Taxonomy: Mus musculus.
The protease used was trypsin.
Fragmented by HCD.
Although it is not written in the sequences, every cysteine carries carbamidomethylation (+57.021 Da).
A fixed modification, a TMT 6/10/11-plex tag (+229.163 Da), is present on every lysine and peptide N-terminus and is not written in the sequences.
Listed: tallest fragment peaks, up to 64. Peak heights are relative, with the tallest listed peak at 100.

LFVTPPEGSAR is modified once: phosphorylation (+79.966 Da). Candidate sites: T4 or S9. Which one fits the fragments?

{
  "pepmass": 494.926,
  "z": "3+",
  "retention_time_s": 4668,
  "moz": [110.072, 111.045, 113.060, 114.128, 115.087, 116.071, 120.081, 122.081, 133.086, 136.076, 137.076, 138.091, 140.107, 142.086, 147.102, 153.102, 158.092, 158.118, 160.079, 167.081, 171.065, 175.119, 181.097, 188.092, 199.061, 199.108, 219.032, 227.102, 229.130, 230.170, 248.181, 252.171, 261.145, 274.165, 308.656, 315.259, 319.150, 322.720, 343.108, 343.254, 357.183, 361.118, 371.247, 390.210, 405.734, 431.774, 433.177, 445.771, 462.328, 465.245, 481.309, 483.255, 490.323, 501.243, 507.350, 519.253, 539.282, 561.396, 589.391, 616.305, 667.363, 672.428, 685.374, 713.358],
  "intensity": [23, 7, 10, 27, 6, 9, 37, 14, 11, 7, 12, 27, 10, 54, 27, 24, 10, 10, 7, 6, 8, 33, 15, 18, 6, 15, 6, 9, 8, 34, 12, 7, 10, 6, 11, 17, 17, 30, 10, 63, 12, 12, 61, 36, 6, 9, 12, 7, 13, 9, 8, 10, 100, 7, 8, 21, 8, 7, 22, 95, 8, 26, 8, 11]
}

y4 at 390.210, y5 at 519.253 and y6 at 616.305: consistent with T4, not with S9. T4 is the modified position, so the peptide reads LFVT(ph)PPEGSAR.

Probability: 99%
Matched peaks:
m/z 120.081: Imm-F
m/z 158.092: y1-NH3
m/z 175.119: y1
m/z 199.108: int PE-CO
m/z 227.102: int PE
m/z 229.130: y2-NH3
m/z 230.170: intact tag
m/z 308.656: y6 2+
m/z 315.259: a1
m/z 343.254: b1
m/z 357.183: y7 2+
m/z 390.210: y4
m/z 462.328: a2
m/z 490.323: b2
m/z 501.243: y5-H2O
m/z 519.253: y5
m/z 561.396: a3
m/z 589.391: b3
m/z 616.305: y6
m/z 672.428: b4-H3PO4
m/z 713.358: y7